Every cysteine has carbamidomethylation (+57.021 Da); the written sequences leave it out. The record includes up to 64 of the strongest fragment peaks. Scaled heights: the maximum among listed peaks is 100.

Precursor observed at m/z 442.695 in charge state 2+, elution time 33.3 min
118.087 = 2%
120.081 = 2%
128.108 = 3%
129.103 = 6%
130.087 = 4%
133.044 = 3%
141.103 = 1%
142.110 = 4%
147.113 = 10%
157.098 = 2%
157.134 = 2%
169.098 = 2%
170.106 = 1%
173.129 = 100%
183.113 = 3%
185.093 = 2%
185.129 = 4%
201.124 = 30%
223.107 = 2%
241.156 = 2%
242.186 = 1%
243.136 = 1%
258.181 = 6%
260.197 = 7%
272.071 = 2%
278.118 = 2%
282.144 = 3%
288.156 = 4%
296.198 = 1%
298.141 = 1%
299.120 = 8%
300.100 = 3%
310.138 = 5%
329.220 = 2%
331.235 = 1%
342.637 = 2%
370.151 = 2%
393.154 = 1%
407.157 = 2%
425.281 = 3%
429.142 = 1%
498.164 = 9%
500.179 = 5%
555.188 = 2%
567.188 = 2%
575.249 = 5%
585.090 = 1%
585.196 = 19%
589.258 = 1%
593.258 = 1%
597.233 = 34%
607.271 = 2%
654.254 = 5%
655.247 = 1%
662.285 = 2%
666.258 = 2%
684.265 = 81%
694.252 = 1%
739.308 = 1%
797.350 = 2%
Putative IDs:
1) SLSPAECV and a sodium ion in place of a proton (+21.982 Da), position not fixed by the fragments (confidence 90%)
Observed mass: 883.375 Da
Ions assigned: y1 +V = 118.09; y2 +C = 278.12; y3 +E(+21.98) = 429.14; y4 +A = 500.18; y5 +P = 597.23; y6 +S = 684.27; y7 +L = 797.35; b2 +SL = 201.12; b3 +S = 288.16; b6 +PAE(+21.98) = 607.27; y6-H2O = 666.26; b2-H2O = 183.11; b6-H2O = 589.26; a2 = 173.13; internal PA-CO = 141.10; internal SP-CO = 157.10; internal PA = 169.10; internal SP = 185.09; internal SPAE(+21.98) = 407.16; immonium C(cam) = 133.04

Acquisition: Organism of origin: Homo sapiens. The proteins had been digested by trypsin. Precursors were fragmented using HCD; instrument: Q Exactive.